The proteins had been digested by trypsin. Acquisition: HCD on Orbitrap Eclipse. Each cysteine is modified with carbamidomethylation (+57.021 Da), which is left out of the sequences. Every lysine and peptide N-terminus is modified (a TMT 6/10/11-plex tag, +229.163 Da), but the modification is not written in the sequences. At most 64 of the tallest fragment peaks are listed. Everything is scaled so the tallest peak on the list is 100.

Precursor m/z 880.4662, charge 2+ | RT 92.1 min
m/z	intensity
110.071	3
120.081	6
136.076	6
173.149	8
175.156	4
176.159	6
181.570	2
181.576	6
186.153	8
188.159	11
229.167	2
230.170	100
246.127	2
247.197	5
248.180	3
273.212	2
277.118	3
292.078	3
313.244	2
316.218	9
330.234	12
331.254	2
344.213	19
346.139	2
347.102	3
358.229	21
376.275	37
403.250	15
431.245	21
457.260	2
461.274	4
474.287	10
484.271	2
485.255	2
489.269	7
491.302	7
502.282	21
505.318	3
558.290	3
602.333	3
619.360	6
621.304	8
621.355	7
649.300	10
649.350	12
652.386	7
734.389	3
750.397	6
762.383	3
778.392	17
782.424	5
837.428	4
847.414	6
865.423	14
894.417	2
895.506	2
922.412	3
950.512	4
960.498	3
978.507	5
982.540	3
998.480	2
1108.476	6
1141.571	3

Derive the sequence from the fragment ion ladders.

The precursor at m/z 880.4662 with charge 2+ has a neutral mass of 1758.918 Da.

Series: y; read from: C-terminus; start: water plus a proton (19.018):
y1 376.275: +357.257 = K(+229.16)
y2 491.302: +115.027 = D
y3 619.360: +128.058 = Q
y4 782.424: +163.064 = Y
y5 895.506: +113.082 = L/I
y6 982.540: +87.034 = S
Delta (MH+ - last y): 777.39 = a gap of unknown composition

The b ions, taken from the N-terminus, build up from a proton (1.007):
b1 344.213: +343.206 = N with the terminal +229.16
b2 431.245: +87.032 = S
b3 502.282: +71.037 = A
b4 649.350: +147.068 = F
b5 778.392: +129.042 = E
b6 865.423: +87.031 = S
b7 978.507: +113.084 = L/I
b8 1141.571: +163.064 = Y
Last b -> MH+ - H2O (whole peptide): 600.34 = a gap of unknown composition

Peptide match NSAFESLYQDK; calc. mass 1758.919 Da. The masses do not tell L from I, so that choice is not read from the ladders.

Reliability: secure, 99%
Matched peaks: {"imm. F": 120.081, "imm. Y": 136.076, "whole tag": 230.170, "internal-FE": 277.118, "a_1": 316.218, "b_1": 344.213, "y_1": 376.275, "a_2": 403.250, "b_2": 431.245, "a_3": 474.287, "b_3-H2O": 484.271, "b_3-NH3": 485.255, "y_2": 491.302, "b_3": 502.282, "y_3-NH3": 602.333, "y_3": 619.360, "a_4": 621.355, "b_4": 649.350, "a_5": 750.397, "b_5": 778.392, "y_4": 782.424, "a_6": 837.428, "b_6-H2O": 847.414, "b_6": 865.423, "y_5": 895.506, "a_7": 950.512, "b_7-H2O": 960.498, "b_7": 978.507, "y_6": 982.540, "b_8": 1141.571}
Another precursor seems to contribute: QMCICADFEK (2+, m/z 880.43): b_2 489.269, y_2 505.318, b_3 649.300, y_3 652.386, b_4 762.383, b_5 922.412, y_6 998.480, b_7 1108.476